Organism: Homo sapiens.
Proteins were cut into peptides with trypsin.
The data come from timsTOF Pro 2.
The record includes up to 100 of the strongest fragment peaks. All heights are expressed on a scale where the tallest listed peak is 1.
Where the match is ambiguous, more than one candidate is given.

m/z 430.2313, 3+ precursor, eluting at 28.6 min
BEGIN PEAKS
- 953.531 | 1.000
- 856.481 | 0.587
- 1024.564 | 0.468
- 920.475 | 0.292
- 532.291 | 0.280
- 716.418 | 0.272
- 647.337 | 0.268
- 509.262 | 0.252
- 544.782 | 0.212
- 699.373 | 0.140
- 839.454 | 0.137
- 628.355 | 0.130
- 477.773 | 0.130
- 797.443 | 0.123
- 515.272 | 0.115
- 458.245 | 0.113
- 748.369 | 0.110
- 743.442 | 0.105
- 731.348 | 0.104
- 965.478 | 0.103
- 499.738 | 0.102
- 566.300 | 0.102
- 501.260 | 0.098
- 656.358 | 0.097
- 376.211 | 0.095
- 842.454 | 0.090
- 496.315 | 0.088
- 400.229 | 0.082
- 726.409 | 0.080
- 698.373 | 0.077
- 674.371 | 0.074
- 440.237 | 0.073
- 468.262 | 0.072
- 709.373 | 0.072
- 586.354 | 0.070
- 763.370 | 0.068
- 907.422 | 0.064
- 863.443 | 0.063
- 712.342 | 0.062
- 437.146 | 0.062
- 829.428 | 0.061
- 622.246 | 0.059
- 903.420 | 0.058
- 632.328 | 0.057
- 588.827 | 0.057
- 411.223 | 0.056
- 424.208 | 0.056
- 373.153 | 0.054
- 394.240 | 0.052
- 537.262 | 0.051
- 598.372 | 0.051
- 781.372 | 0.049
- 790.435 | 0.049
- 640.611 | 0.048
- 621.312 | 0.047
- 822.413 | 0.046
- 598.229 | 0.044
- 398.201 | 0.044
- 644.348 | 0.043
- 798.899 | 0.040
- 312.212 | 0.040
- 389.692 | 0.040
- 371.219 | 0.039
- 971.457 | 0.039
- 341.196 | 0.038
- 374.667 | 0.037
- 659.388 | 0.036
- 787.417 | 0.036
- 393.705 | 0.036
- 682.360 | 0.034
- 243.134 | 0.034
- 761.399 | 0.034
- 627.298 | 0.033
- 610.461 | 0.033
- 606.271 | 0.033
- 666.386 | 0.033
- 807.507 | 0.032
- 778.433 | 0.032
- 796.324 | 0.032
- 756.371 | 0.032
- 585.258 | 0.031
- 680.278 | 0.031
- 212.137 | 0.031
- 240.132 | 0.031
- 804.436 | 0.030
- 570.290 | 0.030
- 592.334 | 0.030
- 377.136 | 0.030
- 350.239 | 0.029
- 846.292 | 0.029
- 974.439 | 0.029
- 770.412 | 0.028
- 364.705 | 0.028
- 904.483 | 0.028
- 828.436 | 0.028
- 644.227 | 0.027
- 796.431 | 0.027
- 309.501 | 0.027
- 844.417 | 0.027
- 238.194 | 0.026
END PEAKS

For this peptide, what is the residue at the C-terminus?
Arginine, R.

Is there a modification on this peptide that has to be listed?
Yes, the peptide has oxidation on M6.

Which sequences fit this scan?
SLAPGM[Oxidation]ALGSGRR, probability 0.99

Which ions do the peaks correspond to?
371.22: y3-17
373.15: int. APGM[Oxidation]
458.25: y4-17
509.26: y10(2+)
515.27: y5-17
532.29: y5
544.78: y11(2+)
628.36: y6-17
699.37: y7-17
716.42: y7
863.44: y8
920.48: y9
1024.56: y11-64

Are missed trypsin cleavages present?
1 skipped, after R12.

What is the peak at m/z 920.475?
The peak at m/z 920.475 is y9: the last 9 residues (GMALGSGRR), charge 1+.